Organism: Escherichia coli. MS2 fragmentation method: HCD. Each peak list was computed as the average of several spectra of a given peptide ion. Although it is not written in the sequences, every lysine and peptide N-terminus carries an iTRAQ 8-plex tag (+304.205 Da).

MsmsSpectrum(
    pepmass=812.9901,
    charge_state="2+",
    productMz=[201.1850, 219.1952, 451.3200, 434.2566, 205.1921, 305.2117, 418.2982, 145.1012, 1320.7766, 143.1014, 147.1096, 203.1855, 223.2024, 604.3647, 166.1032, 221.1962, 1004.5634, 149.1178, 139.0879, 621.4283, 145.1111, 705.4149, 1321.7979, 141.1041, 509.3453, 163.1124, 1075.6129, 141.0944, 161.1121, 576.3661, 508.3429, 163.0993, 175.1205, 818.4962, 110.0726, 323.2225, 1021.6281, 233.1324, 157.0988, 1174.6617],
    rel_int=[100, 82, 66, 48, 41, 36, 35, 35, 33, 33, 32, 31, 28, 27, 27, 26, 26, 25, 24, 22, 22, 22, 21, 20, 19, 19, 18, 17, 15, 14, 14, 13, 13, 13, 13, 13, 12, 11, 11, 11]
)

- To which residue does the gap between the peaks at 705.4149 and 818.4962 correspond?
  The gap equals 113.0813 and corresponds to leucine or isoleucine (L/I), which has a residue mass of 113.0841.

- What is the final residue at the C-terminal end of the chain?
  K (lysine).

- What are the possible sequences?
  EGITIADAVK
Estimated probability: 0.99
Next best: none in contention

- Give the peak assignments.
  305.2117  intact tag
434.2566  b1+
451.3200  y1+
576.3661  a3+
604.3647  b3+
621.4283  y3+
705.4149  b4+
818.4962  b5+
1004.5634  b7+
1021.6281  y7+
1075.6129  b8+
1174.6617  b9+

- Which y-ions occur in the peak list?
  y1, y3 and y7.

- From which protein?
  Phosphoribosylformylglycinamidine synthase (purL, P15254), residues 629 to 638.

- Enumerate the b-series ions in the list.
  b1, b3, b4, b5, b7, b8 and b9.

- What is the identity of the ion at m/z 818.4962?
  m/z 818.4962 is due to b5+, that is, the first 5 residues (EGITI), charge 1+.